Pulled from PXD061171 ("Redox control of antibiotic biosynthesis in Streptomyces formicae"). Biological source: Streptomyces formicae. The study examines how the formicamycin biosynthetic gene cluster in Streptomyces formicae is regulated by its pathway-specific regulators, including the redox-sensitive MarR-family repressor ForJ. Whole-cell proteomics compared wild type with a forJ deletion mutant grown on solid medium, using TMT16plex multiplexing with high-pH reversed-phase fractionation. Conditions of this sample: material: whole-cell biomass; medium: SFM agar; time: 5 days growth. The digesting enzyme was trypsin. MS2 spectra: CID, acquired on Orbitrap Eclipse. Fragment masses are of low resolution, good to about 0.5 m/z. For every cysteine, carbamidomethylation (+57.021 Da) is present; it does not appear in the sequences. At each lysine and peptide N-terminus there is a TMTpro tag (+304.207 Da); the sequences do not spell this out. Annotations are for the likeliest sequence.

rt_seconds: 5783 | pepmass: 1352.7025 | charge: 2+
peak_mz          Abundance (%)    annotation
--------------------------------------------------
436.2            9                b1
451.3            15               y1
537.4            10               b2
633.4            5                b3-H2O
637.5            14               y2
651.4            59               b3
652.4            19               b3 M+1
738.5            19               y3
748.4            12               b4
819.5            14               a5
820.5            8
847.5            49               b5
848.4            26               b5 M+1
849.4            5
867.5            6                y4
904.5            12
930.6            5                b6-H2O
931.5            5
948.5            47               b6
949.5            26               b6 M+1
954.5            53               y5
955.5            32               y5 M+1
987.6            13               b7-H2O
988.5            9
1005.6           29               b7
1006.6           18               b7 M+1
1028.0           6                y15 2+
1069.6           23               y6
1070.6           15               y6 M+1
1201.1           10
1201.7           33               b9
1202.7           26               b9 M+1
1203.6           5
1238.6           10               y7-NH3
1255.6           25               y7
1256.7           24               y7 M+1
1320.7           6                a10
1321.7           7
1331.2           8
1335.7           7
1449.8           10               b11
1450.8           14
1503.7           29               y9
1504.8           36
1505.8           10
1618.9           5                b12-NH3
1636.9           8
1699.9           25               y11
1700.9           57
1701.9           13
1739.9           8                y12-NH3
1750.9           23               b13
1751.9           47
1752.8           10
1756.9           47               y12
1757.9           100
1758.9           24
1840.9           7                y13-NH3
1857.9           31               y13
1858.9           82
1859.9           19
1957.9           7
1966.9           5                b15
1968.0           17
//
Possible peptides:
  MTNPVTGPVFTWDSETWK | 0.99
Mods: only the fixed ones; Chemical formula: C112[13C]14H188N24[15N]4O35S; Theoretical neutral mass: 2703.3864 Da; Precursor error: +1.5 ppm; Bonds covered: 15 of 17; Protein: Outer membrane stress sensor protease DegS (KY5_2774, A0A291Q840); Precursor neutral mass: 2703.390 Da